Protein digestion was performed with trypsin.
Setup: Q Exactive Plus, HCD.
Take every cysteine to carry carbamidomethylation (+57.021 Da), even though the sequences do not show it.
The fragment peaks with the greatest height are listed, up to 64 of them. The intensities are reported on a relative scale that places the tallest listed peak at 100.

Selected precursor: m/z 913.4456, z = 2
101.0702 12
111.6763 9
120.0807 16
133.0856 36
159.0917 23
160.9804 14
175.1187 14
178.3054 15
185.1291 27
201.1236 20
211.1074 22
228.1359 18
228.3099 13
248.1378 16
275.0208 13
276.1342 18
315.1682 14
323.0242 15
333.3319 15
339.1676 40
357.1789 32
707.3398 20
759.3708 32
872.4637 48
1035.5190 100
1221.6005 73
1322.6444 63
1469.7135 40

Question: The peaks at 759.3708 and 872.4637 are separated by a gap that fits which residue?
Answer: The spacing of 113.0929 matches leucine or isoleucine (L/I), whose residue mass is 113.0841.

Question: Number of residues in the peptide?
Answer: It has 14 residues.

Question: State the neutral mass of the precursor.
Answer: From (m/z − 1.00728) × 2 we get 1824.877 Da.

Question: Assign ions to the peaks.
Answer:
101.07 → Q immonium
120.08 → F immonium
159.09 → W immonium
175.12 → y1+
201.12 → a2+
211.11 → b2-H2O+
228.14 → int. VQ
248.14 → int. QF-CO
276.13 → int. QF
339.17 → b3-H2O+
357.18 → b3+
759.37 → y6+
872.46 → y7+
1035.52 → y8+
1221.60 → y9+
1322.64 → y10+
1469.71 → y11+

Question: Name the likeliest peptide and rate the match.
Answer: EVQFTWYINNEQVR
Certainty: 99%

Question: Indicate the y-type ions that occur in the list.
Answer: y1, y6, y7, y8, y9, y10 and y11.